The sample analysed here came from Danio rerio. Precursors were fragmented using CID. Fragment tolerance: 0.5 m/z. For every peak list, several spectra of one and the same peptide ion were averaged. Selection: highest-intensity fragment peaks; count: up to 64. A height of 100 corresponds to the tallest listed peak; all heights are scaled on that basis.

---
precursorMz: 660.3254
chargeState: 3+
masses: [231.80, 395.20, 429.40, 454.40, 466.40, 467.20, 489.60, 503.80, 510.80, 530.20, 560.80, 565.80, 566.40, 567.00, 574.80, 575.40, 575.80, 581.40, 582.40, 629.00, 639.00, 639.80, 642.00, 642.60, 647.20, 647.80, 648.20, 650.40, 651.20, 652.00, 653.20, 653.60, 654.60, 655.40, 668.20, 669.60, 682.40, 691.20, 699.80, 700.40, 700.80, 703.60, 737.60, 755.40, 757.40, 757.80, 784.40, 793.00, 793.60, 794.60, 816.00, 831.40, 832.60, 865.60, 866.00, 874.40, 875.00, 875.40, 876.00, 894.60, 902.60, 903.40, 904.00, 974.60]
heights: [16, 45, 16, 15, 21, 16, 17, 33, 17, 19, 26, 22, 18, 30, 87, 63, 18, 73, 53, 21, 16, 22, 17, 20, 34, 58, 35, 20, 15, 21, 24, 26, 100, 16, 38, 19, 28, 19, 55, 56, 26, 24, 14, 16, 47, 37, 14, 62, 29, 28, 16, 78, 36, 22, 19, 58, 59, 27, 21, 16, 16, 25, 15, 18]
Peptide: TNEQIHALVAAYSDAYGR [high, 98%]
Modified residues: none; Formula: C86H131N25O29; Matched intensity: 42%; Bond coverage: 10 of 17; Order not shown by the fragments: T1-H6, A7-L8, G17-R18
Fragment assignments:
y3	395.20
b8^2	454.40
y4	466.40
b9^2	503.80
b11^2	574.80
y5	581.40
y12^2	629.00
y6-H2O	650.40
p-H2O^3	654.60
y6	668.20
b13^2	699.80
b14^2	757.40
b15^2	793.00
y7	831.40
y7 13C	832.60
b16-H2O^2	865.60
b16^2	874.40
y8	902.60